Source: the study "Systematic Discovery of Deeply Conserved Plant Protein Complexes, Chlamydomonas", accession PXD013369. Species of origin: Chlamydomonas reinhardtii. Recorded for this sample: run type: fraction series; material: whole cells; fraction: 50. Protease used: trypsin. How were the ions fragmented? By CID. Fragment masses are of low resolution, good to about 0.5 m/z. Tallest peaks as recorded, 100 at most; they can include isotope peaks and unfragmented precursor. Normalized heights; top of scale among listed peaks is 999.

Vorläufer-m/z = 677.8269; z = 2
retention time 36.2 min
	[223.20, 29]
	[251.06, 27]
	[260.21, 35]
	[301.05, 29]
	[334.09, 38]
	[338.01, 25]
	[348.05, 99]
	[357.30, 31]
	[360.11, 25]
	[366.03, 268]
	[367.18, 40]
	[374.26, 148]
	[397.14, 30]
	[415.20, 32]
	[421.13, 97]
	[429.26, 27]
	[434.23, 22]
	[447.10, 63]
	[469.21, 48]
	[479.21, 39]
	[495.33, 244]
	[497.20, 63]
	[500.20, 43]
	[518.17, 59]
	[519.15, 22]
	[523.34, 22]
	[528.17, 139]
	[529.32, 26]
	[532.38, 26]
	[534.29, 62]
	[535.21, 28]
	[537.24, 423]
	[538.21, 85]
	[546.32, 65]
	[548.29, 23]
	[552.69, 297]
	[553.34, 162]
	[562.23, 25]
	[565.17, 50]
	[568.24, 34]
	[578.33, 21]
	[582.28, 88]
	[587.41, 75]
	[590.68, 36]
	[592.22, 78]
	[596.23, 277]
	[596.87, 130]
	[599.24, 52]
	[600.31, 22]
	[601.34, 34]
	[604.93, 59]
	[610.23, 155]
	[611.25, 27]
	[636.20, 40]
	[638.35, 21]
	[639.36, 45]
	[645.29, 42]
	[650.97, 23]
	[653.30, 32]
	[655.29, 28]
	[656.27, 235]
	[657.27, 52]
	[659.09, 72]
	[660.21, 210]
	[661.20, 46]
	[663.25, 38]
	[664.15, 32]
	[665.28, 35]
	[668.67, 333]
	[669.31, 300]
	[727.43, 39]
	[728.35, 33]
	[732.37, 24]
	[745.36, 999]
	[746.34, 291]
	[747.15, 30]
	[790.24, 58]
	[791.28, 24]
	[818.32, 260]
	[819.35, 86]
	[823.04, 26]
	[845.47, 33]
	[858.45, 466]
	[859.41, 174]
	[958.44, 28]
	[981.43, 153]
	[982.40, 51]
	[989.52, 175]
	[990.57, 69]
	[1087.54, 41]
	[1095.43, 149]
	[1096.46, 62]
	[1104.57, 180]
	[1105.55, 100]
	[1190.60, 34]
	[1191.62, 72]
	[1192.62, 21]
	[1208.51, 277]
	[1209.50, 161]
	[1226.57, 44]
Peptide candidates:
#1 YSDMLAHYNLK: very strong, 99%
Modified residues: none
Molecular formula: C61H91N15O18S
Precursor mass error: +0.4 ppm
Intensity explained: 64%
Bond coverage: 8 of 10
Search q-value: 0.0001
What each peak is:
b_2: 251.06
y_2: 260.21
b_3-H2O: 348.05
b_3: 366.03
b_3 iso1: 367.18
y_3: 374.26
a_4: 469.21
b_4-H2O: 479.21
y_8 2+: 495.33
b_4: 497.20
y_4: 537.24
y_4 iso1: 538.21
y_9 2+: 552.69
a_5: 582.28
b_5-H2O: 592.22
b_5: 610.23
b_5 iso1: 611.25
a_6: 653.30
b_6-H2O: 663.25
precursor-H2O 2+: 668.67
y_6: 745.36
y_6 iso1: 746.34
b_7: 818.32
b_7 iso1: 819.35
y_7: 858.45
y_7 iso1: 859.41
b_8: 981.43
b_8 iso1: 982.40
y_8: 989.52
y_8 iso1: 990.57
y_9-NH3: 1087.54
b_9: 1095.43
b_9 iso1: 1096.46
y_9: 1104.57
y_9 iso1: 1105.55
b_10-H2O: 1190.60
b_10: 1208.51
b_10 iso1: 1209.50